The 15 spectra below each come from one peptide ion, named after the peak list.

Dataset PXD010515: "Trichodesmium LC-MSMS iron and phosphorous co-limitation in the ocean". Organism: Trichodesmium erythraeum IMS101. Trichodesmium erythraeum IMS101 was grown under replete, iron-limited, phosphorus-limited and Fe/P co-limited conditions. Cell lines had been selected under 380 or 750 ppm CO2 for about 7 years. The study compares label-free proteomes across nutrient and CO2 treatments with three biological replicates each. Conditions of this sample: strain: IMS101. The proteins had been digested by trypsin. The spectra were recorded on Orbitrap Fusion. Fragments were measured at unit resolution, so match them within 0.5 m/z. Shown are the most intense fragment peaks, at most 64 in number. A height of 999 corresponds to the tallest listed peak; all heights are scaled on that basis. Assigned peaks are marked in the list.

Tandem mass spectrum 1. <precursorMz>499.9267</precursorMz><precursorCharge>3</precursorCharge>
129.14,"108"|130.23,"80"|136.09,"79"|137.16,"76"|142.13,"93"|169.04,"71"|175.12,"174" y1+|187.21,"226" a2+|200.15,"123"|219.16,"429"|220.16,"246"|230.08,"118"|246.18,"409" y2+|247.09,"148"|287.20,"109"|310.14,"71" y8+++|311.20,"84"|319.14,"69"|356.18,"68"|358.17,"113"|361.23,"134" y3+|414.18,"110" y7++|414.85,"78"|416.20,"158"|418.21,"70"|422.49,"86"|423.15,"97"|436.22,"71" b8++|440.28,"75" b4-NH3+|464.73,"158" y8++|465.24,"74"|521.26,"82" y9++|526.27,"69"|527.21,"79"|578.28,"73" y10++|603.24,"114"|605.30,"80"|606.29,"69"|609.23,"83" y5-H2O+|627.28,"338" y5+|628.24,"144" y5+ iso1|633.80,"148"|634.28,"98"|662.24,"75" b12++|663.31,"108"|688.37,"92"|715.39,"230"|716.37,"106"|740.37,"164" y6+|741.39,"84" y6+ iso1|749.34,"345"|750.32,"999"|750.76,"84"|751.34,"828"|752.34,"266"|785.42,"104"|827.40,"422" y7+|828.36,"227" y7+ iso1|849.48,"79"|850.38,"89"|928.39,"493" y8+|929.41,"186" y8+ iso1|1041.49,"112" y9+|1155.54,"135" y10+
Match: LTQNLTSIEHDAR
Posterior probability: 99%
Alternative assignments: -
Mods: none

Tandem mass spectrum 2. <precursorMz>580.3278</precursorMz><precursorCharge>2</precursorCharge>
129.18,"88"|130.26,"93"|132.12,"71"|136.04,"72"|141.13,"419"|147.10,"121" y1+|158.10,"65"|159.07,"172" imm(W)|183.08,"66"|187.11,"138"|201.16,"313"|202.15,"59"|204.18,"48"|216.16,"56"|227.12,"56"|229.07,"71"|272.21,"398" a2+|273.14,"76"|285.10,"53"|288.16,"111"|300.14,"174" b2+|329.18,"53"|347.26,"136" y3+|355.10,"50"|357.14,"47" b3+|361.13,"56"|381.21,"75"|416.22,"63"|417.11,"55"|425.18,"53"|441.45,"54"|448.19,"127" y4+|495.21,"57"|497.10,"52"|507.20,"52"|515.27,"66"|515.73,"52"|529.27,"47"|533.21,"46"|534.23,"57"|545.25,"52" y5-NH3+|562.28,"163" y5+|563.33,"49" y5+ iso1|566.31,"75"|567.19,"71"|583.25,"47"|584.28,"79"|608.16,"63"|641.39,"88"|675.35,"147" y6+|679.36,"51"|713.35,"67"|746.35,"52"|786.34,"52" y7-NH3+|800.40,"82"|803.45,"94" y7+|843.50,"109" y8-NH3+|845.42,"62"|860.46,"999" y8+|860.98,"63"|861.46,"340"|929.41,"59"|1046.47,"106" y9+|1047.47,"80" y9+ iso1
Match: LWGQLNTSIK
Posterior probability: 99%
Alternative assignments: -
Mods: none

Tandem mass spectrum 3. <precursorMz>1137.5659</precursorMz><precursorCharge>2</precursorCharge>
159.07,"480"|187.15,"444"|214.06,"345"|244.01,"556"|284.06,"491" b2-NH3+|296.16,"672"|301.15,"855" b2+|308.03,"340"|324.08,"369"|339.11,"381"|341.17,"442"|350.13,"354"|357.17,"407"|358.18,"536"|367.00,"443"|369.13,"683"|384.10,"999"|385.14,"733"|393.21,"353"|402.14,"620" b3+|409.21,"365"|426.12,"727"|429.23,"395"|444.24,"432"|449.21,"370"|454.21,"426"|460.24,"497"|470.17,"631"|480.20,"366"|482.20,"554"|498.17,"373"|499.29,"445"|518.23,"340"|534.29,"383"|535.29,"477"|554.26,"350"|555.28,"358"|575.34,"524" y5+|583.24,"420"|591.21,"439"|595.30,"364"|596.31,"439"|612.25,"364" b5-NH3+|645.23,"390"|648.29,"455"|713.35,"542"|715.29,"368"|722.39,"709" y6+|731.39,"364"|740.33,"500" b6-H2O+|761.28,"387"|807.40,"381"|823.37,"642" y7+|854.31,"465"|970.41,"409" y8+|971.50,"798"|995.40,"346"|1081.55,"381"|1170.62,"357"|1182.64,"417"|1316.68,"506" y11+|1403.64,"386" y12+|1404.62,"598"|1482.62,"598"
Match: WNTINELSFAQFTFNNSLK
Posterior probability: 90%
Alternative assignments: -
Mods: none

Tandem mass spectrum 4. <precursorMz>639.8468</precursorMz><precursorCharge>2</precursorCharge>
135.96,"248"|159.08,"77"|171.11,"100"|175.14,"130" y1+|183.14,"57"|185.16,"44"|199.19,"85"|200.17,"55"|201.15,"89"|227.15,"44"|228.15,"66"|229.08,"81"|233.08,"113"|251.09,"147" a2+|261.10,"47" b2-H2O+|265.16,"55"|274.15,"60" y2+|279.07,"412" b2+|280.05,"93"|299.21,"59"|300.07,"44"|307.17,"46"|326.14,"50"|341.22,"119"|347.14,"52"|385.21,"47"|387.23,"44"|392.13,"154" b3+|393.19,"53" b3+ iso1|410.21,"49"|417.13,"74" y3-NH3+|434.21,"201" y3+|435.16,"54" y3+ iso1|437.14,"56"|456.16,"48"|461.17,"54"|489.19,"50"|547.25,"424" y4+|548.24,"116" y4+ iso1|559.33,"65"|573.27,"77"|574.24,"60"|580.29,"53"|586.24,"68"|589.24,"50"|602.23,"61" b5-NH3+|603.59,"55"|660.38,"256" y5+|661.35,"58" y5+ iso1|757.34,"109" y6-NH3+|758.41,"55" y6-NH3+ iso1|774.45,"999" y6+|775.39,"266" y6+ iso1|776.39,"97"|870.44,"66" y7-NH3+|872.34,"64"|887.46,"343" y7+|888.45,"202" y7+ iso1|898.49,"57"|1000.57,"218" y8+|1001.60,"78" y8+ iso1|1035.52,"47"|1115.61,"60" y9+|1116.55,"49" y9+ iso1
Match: YDLLNLLC[Carbamidomethyl]VR
Posterior probability: 99%
Alternative assignments: -
Mods: carbamidomethylation on C8

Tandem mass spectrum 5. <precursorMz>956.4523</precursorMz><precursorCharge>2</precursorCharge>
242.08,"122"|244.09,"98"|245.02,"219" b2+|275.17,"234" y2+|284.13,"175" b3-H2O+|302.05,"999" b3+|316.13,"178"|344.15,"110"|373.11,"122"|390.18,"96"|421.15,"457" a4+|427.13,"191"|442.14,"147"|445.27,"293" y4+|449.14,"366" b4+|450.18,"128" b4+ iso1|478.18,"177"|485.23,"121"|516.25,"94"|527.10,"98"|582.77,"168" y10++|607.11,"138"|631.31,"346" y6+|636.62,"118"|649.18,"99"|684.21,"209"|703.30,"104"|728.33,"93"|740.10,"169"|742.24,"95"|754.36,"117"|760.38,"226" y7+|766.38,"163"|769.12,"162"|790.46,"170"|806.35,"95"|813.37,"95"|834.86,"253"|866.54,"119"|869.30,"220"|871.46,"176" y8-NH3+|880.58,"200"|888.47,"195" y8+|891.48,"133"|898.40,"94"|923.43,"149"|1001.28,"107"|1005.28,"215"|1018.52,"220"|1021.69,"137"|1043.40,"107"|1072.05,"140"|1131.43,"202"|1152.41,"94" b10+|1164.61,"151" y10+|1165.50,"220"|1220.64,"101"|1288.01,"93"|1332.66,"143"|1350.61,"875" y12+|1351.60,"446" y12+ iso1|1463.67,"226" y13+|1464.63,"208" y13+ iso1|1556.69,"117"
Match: DEGFIGEFEQEGEGIKK
Posterior probability: 99%
Alternative assignments: -
Mods: none

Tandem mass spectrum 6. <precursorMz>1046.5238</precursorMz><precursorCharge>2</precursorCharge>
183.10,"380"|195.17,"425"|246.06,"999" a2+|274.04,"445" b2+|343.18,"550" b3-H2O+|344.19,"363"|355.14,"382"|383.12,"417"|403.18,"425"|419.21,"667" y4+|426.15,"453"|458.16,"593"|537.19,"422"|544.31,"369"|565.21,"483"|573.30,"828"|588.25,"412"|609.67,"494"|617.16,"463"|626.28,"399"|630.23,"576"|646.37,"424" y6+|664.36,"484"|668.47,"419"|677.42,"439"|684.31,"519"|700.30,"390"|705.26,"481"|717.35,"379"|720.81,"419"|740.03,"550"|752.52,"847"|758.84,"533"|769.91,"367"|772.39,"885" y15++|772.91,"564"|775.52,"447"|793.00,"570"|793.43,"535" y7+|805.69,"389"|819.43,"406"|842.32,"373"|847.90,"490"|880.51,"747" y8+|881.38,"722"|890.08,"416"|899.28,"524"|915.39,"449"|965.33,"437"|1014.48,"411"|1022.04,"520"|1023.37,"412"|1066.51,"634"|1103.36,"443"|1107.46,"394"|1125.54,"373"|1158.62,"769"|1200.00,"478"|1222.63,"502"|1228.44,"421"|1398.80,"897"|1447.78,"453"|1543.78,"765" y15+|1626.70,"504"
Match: C[Carbamidomethyl]LSTSPPEAGLVSFQVTNGK
Posterior probability: 90%
Alternative assignments: -
Mods: carbamidomethylation on C1

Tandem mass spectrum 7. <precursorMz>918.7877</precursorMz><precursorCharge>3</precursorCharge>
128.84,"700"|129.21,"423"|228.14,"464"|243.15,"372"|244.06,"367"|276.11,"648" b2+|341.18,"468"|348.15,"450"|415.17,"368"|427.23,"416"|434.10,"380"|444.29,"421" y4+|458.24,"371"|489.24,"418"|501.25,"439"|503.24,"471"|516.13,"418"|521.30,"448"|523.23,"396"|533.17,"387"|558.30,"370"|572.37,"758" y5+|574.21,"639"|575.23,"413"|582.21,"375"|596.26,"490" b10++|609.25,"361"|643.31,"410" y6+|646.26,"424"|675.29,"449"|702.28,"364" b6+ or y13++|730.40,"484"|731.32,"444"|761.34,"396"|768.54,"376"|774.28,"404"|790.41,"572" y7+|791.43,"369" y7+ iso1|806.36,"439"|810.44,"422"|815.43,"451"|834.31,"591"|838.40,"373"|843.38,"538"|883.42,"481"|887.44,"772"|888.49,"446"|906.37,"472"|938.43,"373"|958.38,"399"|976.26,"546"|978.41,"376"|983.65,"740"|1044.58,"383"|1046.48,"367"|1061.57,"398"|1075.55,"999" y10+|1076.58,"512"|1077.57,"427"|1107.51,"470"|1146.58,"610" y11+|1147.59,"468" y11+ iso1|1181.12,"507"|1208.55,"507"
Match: FKPDDVM[Oxidation]IQTC[Carbamidomethyl]QEAGIDFAQALIK
Posterior probability: 90%
Alternative assignments: -
Mods: oxidation on M7 and carbamidomethylation on C11

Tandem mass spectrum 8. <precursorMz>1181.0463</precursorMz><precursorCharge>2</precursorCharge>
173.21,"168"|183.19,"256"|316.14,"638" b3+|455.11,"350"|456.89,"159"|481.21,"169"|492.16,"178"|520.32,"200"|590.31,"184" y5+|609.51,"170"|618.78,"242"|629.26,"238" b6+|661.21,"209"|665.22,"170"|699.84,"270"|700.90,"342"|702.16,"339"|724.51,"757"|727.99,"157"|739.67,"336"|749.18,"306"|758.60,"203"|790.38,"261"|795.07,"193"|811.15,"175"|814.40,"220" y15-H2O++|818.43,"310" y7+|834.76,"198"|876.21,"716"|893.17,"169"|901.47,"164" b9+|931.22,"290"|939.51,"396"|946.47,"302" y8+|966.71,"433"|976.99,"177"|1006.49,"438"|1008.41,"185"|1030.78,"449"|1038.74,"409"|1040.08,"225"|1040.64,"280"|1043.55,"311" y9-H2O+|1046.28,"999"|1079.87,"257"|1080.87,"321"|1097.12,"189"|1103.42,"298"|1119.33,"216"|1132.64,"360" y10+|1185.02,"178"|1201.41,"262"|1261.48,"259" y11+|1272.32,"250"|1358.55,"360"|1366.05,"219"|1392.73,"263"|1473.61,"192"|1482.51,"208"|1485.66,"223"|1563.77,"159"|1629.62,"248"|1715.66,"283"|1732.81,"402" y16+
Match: DAEIAESNAQAEADQVEAESKR
Posterior probability: 90%
Alternative assignments: -
Mods: none

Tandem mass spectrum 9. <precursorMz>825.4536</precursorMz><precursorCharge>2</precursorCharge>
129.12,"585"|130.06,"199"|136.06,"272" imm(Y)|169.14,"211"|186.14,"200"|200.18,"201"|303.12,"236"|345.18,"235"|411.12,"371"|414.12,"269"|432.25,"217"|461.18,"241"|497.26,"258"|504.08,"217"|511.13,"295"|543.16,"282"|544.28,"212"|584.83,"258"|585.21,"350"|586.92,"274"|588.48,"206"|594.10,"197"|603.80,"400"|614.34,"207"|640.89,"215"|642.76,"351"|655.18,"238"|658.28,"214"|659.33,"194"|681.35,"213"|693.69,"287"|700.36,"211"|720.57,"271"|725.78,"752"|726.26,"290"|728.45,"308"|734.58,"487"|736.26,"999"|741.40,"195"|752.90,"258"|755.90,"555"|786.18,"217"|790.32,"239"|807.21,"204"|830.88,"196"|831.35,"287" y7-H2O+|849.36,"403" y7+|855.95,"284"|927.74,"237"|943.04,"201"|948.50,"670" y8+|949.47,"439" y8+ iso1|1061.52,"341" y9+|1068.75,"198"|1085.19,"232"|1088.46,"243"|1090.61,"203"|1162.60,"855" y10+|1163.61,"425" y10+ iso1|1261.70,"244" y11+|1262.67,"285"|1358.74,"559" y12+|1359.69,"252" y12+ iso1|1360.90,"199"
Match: KYPVTLVNSVNPYR
Posterior probability: 90%
Alternative assignments: -
Mods: none

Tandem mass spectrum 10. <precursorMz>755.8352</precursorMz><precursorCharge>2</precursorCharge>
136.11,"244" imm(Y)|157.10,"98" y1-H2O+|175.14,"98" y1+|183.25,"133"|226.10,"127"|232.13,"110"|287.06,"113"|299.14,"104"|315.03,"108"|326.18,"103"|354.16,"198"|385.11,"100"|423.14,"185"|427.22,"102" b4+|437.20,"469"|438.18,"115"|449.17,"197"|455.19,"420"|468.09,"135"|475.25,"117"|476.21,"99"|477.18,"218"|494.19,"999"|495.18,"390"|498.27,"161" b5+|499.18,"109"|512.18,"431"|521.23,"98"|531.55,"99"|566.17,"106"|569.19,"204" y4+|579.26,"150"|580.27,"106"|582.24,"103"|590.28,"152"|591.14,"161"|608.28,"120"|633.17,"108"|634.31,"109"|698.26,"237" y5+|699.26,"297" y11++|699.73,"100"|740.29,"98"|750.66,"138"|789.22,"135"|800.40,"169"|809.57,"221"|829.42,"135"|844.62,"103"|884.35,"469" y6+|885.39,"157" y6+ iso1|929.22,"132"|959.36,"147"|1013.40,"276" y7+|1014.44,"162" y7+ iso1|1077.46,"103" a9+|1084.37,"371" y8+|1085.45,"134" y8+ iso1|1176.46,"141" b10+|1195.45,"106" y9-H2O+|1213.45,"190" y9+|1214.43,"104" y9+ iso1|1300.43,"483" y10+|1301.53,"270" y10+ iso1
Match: LPSEAEWEYAC[Carbamidomethyl]R
Posterior probability: 99%
Alternative assignments: -
Mods: carbamidomethylation on C11

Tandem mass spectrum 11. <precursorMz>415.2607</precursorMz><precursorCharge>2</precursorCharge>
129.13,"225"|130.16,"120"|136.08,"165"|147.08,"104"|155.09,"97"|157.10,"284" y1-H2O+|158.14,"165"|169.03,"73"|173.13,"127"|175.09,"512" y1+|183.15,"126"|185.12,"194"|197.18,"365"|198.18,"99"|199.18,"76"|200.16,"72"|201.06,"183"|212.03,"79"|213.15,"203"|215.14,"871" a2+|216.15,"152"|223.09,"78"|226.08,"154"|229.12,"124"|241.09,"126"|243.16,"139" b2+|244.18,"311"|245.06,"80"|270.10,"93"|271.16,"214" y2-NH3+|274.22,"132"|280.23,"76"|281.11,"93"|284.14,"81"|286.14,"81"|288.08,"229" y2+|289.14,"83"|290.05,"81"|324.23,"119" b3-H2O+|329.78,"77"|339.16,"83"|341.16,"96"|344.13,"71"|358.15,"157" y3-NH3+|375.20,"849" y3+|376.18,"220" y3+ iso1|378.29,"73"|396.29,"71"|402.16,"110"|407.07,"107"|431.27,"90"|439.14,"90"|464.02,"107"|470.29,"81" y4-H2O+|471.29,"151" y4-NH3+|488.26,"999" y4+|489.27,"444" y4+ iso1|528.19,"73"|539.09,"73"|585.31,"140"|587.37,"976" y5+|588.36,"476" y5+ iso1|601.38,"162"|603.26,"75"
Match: EIVLSLR
Posterior probability: 99%
Alternative assignments: -
Mods: none

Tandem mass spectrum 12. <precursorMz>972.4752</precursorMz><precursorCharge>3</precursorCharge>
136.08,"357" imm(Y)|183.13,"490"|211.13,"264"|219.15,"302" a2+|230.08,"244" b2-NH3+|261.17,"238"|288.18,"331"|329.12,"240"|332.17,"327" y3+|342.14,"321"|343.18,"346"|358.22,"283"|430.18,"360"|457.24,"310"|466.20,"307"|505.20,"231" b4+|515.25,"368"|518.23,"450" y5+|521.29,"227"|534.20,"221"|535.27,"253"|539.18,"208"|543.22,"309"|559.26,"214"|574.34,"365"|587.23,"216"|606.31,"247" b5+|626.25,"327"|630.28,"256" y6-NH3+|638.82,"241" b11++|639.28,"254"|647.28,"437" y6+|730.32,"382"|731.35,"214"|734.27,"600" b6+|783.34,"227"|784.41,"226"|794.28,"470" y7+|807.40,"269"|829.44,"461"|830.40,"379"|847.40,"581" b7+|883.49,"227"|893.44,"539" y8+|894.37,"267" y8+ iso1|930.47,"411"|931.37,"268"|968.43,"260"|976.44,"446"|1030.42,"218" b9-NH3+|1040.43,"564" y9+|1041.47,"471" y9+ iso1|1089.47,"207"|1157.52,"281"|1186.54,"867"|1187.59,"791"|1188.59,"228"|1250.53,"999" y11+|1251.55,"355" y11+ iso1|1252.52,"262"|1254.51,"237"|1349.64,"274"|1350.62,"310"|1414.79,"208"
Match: M[Oxidation]VEETQLTVNDLIYPLFVM[Oxidation]EGEGQK
Posterior probability: 90%
Alternative assignments: -
Mods: oxidation on M1 and oxidation on M19

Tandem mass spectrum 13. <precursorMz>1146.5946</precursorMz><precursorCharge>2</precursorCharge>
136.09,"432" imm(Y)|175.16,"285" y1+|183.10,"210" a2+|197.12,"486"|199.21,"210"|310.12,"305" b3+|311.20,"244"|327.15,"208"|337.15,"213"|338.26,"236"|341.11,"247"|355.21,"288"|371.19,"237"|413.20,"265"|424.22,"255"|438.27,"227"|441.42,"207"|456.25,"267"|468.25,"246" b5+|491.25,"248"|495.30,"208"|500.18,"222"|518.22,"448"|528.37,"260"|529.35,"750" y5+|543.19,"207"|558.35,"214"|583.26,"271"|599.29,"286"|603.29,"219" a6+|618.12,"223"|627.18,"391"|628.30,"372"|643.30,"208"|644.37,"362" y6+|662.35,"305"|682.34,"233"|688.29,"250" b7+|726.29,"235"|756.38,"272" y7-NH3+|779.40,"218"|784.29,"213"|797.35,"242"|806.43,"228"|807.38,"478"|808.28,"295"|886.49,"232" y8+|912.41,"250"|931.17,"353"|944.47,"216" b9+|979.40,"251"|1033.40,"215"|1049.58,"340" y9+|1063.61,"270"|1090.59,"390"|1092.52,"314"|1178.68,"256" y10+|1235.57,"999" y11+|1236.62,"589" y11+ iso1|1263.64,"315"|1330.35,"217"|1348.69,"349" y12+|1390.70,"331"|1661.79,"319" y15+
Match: IPVGTYGQQIGEYLEDAGIIR
Posterior probability: 99%
Alternative assignments: -
Mods: none

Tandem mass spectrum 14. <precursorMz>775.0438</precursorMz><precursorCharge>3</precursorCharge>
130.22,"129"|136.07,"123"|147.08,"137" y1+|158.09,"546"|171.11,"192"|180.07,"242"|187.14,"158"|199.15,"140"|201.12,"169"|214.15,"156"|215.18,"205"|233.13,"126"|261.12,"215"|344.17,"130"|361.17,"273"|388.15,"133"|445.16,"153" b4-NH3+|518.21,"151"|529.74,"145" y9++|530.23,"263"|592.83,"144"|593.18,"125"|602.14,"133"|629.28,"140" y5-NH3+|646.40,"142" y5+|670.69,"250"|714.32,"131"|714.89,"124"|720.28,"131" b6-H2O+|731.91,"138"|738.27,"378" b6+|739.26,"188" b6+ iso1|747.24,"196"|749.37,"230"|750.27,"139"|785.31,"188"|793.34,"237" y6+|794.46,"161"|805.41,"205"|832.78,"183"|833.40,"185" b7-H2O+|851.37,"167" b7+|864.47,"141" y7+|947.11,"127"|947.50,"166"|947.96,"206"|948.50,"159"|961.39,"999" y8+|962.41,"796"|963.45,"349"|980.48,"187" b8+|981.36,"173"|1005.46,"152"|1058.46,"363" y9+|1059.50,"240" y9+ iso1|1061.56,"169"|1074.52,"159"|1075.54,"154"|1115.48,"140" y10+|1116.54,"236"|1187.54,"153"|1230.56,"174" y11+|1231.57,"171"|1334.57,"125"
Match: M[Oxidation]KADEFIELDGPPAFELEQK
Posterior probability: 98%
Alternative assignments: -
Mods: oxidation on M1

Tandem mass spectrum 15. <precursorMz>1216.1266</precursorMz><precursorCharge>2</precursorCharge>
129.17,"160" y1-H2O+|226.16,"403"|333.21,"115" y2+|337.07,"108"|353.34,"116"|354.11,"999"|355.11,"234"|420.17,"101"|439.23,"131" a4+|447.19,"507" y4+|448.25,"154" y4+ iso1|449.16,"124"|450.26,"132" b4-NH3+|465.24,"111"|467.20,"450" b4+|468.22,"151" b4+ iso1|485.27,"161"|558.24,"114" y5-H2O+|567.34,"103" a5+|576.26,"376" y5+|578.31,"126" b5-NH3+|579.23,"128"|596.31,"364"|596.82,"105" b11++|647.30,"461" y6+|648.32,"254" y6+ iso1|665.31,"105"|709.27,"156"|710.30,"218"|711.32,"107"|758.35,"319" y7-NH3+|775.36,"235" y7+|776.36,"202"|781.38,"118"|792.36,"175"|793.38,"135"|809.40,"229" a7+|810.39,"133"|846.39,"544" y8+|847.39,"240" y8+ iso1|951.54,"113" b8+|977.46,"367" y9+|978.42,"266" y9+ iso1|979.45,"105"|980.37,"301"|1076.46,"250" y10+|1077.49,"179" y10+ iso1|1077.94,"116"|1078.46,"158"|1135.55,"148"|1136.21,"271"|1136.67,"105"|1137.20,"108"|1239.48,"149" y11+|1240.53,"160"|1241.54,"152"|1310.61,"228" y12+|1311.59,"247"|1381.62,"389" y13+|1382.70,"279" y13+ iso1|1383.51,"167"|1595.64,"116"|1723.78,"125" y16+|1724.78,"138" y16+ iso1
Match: LKPQQIENVAAYVMAQAEGGWK
Posterior probability: 99%
Alternative assignments: -
Mods: none